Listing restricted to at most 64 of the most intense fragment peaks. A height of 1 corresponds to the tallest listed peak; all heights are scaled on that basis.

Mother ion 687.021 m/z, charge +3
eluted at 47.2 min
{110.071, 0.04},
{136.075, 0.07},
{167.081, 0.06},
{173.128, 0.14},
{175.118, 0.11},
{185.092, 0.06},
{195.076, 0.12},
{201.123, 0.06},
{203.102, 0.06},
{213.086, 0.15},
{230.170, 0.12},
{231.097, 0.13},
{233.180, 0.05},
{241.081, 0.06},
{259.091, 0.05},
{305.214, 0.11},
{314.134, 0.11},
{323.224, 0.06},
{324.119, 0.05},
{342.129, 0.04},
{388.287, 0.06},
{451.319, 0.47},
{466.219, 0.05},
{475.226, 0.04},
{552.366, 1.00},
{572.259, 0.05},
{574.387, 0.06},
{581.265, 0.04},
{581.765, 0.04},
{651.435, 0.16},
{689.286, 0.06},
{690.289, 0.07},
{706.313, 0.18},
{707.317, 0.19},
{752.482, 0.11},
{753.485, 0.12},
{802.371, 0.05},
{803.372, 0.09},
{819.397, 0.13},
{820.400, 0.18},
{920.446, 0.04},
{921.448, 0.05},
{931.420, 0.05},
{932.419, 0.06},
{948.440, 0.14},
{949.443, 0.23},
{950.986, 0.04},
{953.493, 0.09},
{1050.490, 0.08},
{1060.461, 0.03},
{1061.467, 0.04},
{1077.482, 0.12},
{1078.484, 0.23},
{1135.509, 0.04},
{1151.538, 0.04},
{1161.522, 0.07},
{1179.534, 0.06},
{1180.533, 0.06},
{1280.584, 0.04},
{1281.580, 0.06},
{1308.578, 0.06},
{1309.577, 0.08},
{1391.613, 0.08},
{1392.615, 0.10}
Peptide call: QERYEIEETETVTK[+304.2071] (confidence 0.99)
Mods: a TMTpro tag on K14; Elemental formula: C82[13C]7H144N20[15N]2O33; Matched intensity: 52%; Protein's organism: Homo sapiens; Precursor neutral mass: 2058.041 Da; Order not fixed by the main ion series: Q1-E5, T9-E10
Annotation:
- 136.075: Imm-Y
- 173.128: internal TV-28
- 201.123: internal TV
- 203.102: internal ET-28
- 213.086: internal ET-18
- 231.097: internal ET
- 241.081: b2-17
- 259.091: internal EE
- 305.214: cleaved tag
- 451.319: y1
- 552.366: y2
- 651.435: y3
- 689.286: b5-17
- 706.313: b5
- 752.482: y4
- 802.371: b6-17
- 819.397: b6
- 920.446: a7
- 931.420: b7-17
- 932.419: b7-17 13C
- 948.440: b7
- 1060.461: b8-17
- 1061.467: b8-17 13C
- 1077.482: b8

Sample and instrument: The sample was prepared from Homo sapiens. Protease used: trypsin. Instrument = Orbitrap Exploris 480; fragmentation = HCD.